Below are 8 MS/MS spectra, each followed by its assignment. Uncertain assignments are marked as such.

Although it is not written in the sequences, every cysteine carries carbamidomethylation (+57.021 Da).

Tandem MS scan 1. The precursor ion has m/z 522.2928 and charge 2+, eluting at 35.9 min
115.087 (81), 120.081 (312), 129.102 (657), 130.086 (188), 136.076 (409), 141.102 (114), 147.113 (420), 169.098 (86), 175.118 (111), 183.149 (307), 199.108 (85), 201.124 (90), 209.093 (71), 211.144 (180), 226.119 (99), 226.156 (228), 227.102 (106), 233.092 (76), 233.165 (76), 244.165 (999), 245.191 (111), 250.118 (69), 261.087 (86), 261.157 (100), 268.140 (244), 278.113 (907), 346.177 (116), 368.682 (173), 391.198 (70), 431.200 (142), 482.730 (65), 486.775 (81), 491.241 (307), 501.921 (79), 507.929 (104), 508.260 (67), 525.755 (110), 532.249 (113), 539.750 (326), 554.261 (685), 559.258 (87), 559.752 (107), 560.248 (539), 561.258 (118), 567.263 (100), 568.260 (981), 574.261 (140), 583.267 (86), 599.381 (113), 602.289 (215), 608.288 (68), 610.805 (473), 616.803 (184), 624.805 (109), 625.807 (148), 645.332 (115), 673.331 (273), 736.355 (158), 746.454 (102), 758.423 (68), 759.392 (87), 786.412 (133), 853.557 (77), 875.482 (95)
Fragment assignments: 147.113 -> y1 | 599.381 -> y5 | 746.454 -> y6 | 875.482 -> y7 | 486.775 -> y8++ | 169.098 -> b2 | 129.102 -> y1-H2O | 130.086 -> y1-NH3 | 141.102 -> a2 | 120.081 -> imm. F
Shortlist:
#1 APEFPILEK [probable]

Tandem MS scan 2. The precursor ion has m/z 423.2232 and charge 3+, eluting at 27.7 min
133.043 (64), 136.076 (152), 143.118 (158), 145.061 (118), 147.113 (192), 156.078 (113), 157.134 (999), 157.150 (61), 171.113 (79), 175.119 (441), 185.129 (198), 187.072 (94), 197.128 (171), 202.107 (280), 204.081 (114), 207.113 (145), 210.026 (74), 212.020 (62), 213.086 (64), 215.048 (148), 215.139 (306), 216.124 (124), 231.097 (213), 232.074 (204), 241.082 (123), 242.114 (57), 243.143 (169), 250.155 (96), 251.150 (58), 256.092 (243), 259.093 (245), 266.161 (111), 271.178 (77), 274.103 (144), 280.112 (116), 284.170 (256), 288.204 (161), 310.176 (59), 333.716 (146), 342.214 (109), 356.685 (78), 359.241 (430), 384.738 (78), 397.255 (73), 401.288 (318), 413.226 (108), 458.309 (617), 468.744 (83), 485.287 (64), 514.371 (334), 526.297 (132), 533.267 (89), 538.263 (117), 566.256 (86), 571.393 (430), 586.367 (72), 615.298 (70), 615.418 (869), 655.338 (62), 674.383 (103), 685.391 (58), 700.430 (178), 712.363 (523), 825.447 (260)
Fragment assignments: 147.113 -> y1 | 284.170 -> y2 | 397.255 -> y3 | 526.297 -> y4 | 655.338 -> y5 | 712.363 -> y6 | 356.685 -> y6++ | 825.447 -> y7 | 413.226 -> y7++ | 185.129 -> b2 | 266.161 -> y2-H2O | 468.744 -> y8-H2O++ | 533.267 -> y9-H2O++ | 157.134 -> a2
Shortlist:
#1 ALEELGEELHK [confident]

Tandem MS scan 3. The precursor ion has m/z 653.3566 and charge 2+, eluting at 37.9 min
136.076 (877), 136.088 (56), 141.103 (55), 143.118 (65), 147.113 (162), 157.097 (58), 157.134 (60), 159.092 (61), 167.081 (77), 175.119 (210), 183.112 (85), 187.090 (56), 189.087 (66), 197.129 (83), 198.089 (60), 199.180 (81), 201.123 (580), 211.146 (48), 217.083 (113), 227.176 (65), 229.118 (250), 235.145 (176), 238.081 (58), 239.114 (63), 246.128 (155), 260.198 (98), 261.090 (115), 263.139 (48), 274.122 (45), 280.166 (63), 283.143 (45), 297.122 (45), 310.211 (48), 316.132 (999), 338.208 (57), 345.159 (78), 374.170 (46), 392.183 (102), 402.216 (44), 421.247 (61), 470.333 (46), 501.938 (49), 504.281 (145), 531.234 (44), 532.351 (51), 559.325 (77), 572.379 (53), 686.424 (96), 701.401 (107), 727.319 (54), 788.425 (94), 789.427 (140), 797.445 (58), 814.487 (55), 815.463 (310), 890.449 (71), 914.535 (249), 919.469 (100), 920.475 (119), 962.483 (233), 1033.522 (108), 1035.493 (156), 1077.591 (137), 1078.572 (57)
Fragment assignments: 147.113 -> y1 | 260.198 -> y2 | 572.379 -> y5 | 686.424 -> y6 | 815.463 -> y7 | 914.535 -> y8 | 1077.591 -> y9 | 229.118 -> b2 | 392.183 -> b3 | 374.170 -> b3-H2O | 201.123 -> a2 | 136.076 -> imm. Y
Shortlist:
#1 DLYVENAQLLK [confident]

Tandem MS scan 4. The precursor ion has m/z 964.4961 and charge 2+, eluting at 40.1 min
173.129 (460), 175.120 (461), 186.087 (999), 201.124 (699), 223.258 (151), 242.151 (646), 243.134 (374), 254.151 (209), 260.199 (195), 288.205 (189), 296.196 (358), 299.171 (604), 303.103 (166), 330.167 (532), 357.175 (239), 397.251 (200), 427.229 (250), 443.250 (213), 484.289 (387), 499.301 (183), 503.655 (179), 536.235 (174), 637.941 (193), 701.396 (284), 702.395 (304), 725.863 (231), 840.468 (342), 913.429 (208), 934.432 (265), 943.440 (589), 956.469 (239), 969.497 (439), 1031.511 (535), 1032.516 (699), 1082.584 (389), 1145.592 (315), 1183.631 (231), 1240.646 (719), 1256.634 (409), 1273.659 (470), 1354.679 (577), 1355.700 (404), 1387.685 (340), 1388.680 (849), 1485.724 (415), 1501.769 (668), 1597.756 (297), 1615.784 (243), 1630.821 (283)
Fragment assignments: 260.199 -> y2 | 397.251 -> y3 | 484.289 -> y4 | 840.468 -> y7 | 969.497 -> y8 | 1082.584 -> y9 | 1183.631 -> y10 | 1240.646 -> y11 | 1354.679 -> y12 | 1485.724 -> y13 | 201.124 -> b2 | 443.250 -> b4 | 1597.756 -> y14-NH3 | 296.196 -> b3-H2O | 173.129 -> a2 | 330.167 -> SIE internal | 357.175 -> DQL internal
Shortlist:
#1 ISIEMNGTLEDQLSHLK [confident]

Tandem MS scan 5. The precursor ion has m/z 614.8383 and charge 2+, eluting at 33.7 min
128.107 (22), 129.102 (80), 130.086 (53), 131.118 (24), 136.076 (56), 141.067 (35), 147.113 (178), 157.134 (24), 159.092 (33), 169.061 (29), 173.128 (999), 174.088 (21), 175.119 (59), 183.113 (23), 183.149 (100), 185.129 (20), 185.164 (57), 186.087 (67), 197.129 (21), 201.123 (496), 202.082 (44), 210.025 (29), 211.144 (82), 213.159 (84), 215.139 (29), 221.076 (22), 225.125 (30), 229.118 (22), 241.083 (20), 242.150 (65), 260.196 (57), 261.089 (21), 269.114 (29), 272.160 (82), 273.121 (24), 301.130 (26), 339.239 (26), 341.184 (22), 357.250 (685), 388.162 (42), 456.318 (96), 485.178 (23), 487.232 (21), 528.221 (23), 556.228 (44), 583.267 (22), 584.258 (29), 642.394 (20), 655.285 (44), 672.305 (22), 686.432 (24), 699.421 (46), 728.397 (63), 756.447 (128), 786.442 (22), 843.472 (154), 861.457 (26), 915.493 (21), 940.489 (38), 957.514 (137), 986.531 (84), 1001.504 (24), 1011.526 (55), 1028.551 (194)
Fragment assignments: 147.113 -> y1 | 260.196 -> y2 | 357.250 -> y3 | 456.318 -> y4 | 642.394 -> y5 | 699.421 -> y6 | 756.447 -> y7 | 843.472 -> y8 | 957.514 -> y9 | 1028.551 -> y10 | 201.123 -> b2 | 272.160 -> b3 | 129.102 -> y1-H2O | 130.086 -> y1-NH3 | 339.239 -> y3-H2O | 940.489 -> y9-NH3 | 1011.526 -> y10-NH3 | 183.113 -> b2-H2O | 173.128 -> a2 | 157.134 -> LA-CO internal | 174.088 -> NS-CO internal | 183.149 -> PI-CO internal | 185.129 -> LA internal | 186.087 -> AN internal | 197.129 -> VP internal | 202.082 -> NS internal | 211.144 -> PI internal | 273.121 -> ANS internal | 301.130 -> GGW internal | 388.162 -> SGGW internal | 159.092 -> imm. W
Shortlist:
#1 SLANSGGWVPIK [confident]

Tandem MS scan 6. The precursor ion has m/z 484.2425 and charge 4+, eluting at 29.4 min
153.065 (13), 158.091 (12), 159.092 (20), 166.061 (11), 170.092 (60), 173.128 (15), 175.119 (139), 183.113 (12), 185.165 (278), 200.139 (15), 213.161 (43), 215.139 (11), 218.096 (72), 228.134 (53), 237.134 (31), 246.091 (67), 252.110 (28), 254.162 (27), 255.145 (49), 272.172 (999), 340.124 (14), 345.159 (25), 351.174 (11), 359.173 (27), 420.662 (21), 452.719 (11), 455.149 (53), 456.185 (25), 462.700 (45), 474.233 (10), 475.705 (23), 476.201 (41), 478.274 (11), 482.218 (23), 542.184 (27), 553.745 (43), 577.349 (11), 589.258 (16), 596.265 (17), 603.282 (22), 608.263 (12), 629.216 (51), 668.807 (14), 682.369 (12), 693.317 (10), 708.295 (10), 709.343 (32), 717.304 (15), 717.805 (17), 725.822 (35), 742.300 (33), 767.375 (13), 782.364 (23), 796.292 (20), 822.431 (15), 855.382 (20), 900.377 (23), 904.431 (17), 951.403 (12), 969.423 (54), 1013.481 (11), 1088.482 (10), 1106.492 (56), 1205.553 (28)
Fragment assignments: 175.119 -> y1 | 272.172 -> y2 | 474.233 -> y4 | 589.258 -> y5 | 900.377 -> y8 | 1013.481 -> y9 | 213.161 -> b2 | 158.091 -> y1-NH3 | 254.162 -> y2-H2O | 255.145 -> y2-NH3 | 708.295 -> y6-H2O | 185.165 -> a2 | 200.139 -> IN-CO internal | 218.096 -> NM-CO internal | 228.134 -> IN internal | 237.134 -> VH internal | 246.091 -> NM internal | 252.110 -> HN internal | 340.124 -> SHD internal | 345.159 -> NMV internal | 359.173 -> INM internal | 455.149 -> HDSD internal | 478.274 -> HNLL internal | 482.218 -> NMVH internal
Shortlist:
#1 VINMVHNLLSSHDSDPR [probable]

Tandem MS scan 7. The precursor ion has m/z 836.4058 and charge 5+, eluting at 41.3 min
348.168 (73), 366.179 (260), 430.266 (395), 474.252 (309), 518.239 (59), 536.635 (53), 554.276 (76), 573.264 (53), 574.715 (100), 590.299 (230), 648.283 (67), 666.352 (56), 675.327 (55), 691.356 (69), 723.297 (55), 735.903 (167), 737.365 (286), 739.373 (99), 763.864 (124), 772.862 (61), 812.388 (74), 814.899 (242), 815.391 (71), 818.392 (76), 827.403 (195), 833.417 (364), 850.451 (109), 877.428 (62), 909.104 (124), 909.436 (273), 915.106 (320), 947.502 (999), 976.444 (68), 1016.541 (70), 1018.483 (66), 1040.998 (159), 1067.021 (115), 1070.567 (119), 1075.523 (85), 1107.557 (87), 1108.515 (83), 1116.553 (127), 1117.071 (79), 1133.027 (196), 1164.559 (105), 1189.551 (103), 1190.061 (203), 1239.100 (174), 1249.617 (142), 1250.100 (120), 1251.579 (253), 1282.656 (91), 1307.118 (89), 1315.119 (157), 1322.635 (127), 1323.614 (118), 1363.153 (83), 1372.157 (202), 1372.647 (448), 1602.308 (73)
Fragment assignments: 430.266 -> y4 | 590.299 -> y5 | 737.365 -> y6 | 850.451 -> y7 | 947.502 -> y8 | 474.252 -> y8++ | 554.276 -> y9++ | 1164.559 -> y10 | 1251.579 -> y11 | 1322.635 -> y12 | 366.179 -> b3 | 812.388 -> b7 | 1249.617 -> b22++ | 833.417 -> b22+++ | 1315.119 -> b23++ | 1372.157 -> b24++ | 915.106 -> b24+++ | 573.264 -> y5-NH3 | 348.168 -> b3-H2O | 1363.153 -> b24-H2O++ | 1372.647 -> b24++ isotope
Shortlist:
#1 EHVIDAFRPDVTSSSFQRPVNDMNIASGCPLFCPVSK [probable]

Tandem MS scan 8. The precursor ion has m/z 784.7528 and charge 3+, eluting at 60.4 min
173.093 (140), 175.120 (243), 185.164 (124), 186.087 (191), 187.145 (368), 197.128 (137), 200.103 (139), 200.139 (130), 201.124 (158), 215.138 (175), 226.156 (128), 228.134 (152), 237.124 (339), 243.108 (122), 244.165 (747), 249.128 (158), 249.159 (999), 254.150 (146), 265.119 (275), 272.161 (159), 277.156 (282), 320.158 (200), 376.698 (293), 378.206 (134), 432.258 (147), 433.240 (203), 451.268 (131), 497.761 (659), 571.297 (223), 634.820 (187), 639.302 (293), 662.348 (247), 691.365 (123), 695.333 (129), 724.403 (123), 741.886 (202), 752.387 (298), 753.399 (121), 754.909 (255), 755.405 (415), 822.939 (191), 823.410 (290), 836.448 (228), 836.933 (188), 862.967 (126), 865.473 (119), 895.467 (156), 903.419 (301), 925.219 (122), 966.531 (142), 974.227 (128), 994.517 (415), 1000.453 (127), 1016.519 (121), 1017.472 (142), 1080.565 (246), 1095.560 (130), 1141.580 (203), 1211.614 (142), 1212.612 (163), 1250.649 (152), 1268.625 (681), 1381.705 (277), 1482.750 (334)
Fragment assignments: 175.120 -> y1 | 639.302 -> b6 | 752.387 -> b7 | 865.473 -> b8 | 1080.565 -> b21-H2O++
Shortlist:
#1 (pyro)-QEAIDVLLLGNTLNSDLADKAR [possible]

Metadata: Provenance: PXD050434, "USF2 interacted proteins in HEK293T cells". Species of origin: Homo sapiens. Recorded for this sample: strain: HEK293T; material: cells; genotype: overexpression of GFP-USF2; treatment: GFP-Trap pull-down (bait GFP-USF2); extract: GFP-Trap eluate. Digestion: trypsin. Mass spectrometer: Orbitrap Exploris 240. Fragmentation method: HCD.